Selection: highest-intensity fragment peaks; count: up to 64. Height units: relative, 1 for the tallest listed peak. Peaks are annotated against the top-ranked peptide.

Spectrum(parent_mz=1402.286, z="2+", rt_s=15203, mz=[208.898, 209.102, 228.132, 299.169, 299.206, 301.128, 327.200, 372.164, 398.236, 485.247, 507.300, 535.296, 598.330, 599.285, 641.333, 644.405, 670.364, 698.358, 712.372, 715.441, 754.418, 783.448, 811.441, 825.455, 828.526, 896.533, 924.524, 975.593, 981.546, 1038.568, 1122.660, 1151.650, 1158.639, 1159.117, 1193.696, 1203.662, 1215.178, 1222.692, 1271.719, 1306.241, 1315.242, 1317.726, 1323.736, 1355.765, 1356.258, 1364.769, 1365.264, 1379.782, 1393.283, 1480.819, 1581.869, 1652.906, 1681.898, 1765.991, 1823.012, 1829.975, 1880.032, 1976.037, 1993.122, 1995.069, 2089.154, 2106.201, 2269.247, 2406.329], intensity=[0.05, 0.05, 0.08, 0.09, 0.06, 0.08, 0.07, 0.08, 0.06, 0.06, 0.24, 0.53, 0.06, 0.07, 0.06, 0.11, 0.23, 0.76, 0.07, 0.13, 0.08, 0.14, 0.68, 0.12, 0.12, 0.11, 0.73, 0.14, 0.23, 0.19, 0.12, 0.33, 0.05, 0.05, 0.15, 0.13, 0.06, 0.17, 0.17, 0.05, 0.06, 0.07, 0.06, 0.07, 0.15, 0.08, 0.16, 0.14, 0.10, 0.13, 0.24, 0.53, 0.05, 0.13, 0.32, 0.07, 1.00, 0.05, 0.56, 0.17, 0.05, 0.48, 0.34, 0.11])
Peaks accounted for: {"internal-AH": 209.102, "b3": 228.132, "internal-GGIA": 299.169, "a4": 299.206, "internal-HY": 301.128, "b4": 327.200, "internal-AHY": 372.164, "b5": 398.236, "internal-AHYL": 485.247, "a6": 507.300, "b6": 535.296, "y6": 644.405, "a7": 670.364, "b7": 698.358, "y7": 715.441, "a8": 783.448, "b8": 811.441, "y8": 828.526, "a9": 896.533, "b9": 924.524, "y9": 975.593, "b10": 981.546, "b11": 1038.568, "y10": 1122.660, "b12": 1151.650, "b22^2+": 1158.639, "y11": 1193.696, "y22^2+": 1203.662, "b23^2+": 1215.178, "b13": 1222.692, "b24^2+": 1271.719, "b14": 1323.736, "b26-H2O^2+": 1355.765, "b26-NH3^2+": 1356.258, "b26^2+": 1364.769, "b26^2+ isotope": 1365.264, "y12": 1379.782, "precursor-H2O^2+": 1393.283, "y13": 1480.819, "y14": 1581.869, "y15": 1652.906, "b17": 1681.898, "y16": 1765.991, "y17": 1823.012, "y18": 1880.032, "b19": 1976.037, "y19": 1993.122, "y20": 2106.201, "y21": 2269.247, "y22": 2406.329}
Potential peptides:
#1 AVGVAHYLLGGIATTWAFFLARIISVG (99%)
Mods: none | Chemical formula: C135H207N33O32 | Backbone bonds with an ion: 23 of 26 | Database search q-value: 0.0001 | Stretches of unproven order: A1-G3, S25-V26

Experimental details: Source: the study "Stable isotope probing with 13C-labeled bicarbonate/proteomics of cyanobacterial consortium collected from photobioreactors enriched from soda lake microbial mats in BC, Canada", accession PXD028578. Recorded for this sample: organism: cyanobacterial consortium (Candidatus Phormidium alkaliphilum with heterotrophic bacteria); material: cell pellet; treatment: 13C-bicarbonate (2% 13C); setting: stirred photobioreactor, 16:8 h light:dark. The protein sample was treated with trypsin for digestion. Instrument = Q Exactive; fragmentation = HCD.